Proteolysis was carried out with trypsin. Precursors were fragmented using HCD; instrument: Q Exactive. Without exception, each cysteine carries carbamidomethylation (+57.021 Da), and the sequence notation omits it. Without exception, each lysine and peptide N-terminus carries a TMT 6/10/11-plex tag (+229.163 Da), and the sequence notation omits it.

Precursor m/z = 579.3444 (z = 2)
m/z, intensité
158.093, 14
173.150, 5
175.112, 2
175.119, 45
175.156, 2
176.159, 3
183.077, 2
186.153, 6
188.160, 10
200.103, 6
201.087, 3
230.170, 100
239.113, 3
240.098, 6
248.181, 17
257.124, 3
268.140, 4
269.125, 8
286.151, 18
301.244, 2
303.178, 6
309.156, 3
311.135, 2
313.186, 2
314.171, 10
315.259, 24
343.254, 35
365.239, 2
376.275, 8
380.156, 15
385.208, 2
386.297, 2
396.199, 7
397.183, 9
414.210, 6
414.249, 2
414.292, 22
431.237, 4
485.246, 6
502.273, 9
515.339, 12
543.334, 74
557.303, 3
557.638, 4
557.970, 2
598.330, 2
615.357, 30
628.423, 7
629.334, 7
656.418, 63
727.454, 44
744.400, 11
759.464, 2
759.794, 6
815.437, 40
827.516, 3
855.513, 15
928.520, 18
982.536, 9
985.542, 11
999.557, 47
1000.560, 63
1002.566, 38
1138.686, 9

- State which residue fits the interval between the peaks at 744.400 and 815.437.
  The spacing of 71.037 matches alanine (A), whose residue mass is 71.037.

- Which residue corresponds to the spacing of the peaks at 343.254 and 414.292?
  Gap: 71.038 | Match: alanine (A) | Residue mass: 71.037

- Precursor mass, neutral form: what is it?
  1156.674 Da, found by subtracting 1.00728 from the m/z and multiplying the difference by 2.

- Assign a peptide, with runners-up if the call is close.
  LAELAQQR, 99%

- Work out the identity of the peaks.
  * 158.093 = y1-NH3
* 175.119 = y1
* 183.077 = int(AE-H2O)
* 200.103 = int(AQ)
* 201.087 = int(AE)
* 230.170 = cleaved tag
* 257.124 = int(QQ)
* 286.151 = y2-NH3
* 303.178 = y2
* 313.186 = int(LAQ)
* 314.171 = int(AEL)
* 315.259 = a1
* 343.254 = b1
* 385.208 = int(AELA)
* 386.297 = a2
* 414.210 = y3-NH3
* 414.292 = b2
* 431.237 = y3
* 485.246 = y4-NH3
* 502.273 = y4
* 515.339 = a3
* 543.334 = b3
* 598.330 = y5-NH3
* 615.357 = y5
* 628.423 = a4
* 656.418 = b4
* 727.454 = b5
* 744.400 = y6
* 815.437 = y7
* 827.516 = a6
* 855.513 = b6

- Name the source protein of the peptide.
  Long-chain fatty acid transport protein 3 (SLC27A3, Q5K4L6), residues 71 to 78.

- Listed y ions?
  y1, y2, y3, y4, y5, y6 and y7.